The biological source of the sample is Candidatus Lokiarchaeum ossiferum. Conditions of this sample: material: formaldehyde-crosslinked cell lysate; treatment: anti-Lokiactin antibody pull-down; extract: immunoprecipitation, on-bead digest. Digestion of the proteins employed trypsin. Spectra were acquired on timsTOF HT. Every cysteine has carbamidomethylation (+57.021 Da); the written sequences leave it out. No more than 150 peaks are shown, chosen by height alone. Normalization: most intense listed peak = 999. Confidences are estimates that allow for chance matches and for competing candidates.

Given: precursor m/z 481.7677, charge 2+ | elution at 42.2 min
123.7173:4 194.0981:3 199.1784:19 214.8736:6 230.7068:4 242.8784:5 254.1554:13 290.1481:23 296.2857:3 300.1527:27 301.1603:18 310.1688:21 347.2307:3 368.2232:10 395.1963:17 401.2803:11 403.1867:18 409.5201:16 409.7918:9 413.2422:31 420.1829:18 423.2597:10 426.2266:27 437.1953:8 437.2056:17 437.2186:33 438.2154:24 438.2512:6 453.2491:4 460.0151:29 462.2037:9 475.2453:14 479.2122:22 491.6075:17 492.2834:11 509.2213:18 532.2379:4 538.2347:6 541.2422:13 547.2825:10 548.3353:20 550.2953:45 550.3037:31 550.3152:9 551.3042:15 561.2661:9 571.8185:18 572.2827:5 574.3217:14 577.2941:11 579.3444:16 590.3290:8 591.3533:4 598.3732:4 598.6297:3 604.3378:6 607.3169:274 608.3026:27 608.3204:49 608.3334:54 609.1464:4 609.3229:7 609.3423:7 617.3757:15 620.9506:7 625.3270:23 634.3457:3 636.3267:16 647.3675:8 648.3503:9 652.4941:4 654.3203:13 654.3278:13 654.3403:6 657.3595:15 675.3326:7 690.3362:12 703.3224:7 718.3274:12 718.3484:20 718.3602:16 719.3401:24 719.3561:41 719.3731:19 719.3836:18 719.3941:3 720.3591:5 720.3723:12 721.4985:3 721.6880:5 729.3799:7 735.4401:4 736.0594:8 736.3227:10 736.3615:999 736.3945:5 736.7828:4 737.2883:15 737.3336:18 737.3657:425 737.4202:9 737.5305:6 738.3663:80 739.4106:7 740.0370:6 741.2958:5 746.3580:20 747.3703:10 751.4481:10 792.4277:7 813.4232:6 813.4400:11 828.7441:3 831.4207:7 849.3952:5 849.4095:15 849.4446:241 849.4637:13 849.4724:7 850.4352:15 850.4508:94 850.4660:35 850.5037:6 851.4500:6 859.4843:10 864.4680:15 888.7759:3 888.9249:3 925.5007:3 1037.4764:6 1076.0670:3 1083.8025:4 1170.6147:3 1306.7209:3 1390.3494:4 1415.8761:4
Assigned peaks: 290.1481 = y2 | 437.2186 = y3 | 550.2953 = y4 | 607.3169 = y5 | 736.3615 = y6 | 849.4446 = y7 | 413.2422 = b4 | 420.1829 = y3-NH3 | 718.3484 = y6-H2O | 719.3401 = y6-NH3 | 831.4207 = y7-H2O | 199.1784 = a2 | 300.1527 = internal-IEG | 608.3204 = y5 M+1 | 609.3229 = y5 M+2
Proposed peptides:
1) IIEGIFDR 99%
Elemental formula: C44H71N11O13; Backbone bonds with an ion: 6 of 7; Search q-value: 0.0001; Source protein: Small ribosomal subunit protein uS3 (rps3, A0ABY6HWR7); Position in protein: 195-202; Taxon: Candidatus Lokiarchaeum; Order taken from the database: D7-R8